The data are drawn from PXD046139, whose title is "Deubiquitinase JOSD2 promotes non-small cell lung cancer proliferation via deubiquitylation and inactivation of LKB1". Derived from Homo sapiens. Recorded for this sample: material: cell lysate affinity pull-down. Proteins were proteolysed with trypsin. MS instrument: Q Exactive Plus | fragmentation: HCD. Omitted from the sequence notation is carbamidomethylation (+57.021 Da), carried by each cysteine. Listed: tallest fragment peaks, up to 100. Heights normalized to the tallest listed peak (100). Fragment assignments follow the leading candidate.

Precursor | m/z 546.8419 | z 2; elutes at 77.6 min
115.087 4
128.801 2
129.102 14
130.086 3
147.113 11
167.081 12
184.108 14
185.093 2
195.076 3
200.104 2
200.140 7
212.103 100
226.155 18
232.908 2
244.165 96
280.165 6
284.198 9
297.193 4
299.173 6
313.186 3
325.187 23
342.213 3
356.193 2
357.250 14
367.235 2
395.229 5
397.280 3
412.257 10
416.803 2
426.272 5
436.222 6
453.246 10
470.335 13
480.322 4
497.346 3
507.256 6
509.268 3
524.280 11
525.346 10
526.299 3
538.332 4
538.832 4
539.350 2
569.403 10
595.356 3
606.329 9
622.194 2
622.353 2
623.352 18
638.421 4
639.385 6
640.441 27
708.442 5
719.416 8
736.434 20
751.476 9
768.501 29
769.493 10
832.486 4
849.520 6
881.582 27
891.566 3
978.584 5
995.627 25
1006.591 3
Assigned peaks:
147.113  y1 +K
244.165  y2 +P
357.250  y3 +L
470.335  y4 +L
569.403  y5 +V
640.441  y6 +A
768.501  y7 +Q
881.582  y8 +I
995.627  y9 +N
212.103  b2 +PN
325.187  b3 +I
453.246  b4 +Q
524.280  b5 +A
623.352  b6 +V
736.434  b7 +L
849.520  b8 +L
129.102  y1-H2O
130.086  y1-NH3
226.155  y2-H2O
751.476  y7-NH3
195.076  b2-NH3
436.222  b4-NH3
507.256  b5-NH3
606.329  b6-NH3
719.416  b7-NH3
832.486  b8-NH3
184.108  a2
297.193  a3
595.356  a6
708.442  a7
538.332  precursor-NH3++
200.104  internal QA
284.198  internal AVL
299.173  internal QAV
313.186  internal IQA
356.193  internal NIQ
397.280  internal AVLL
412.257  internal IQAV
538.832  precursor-NH3++ iso1
Interpretation: PNIQAVLLPK (almost certain)
Modifications: none
Monoisotopic mass: 1091.6703 Da
Precursor mass error: -0.9 ppm
Explained intensity: 84%
Cleavages seen: 9 of 9
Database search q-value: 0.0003
Observed mass: 1091.669 Da
Order taken from the database: none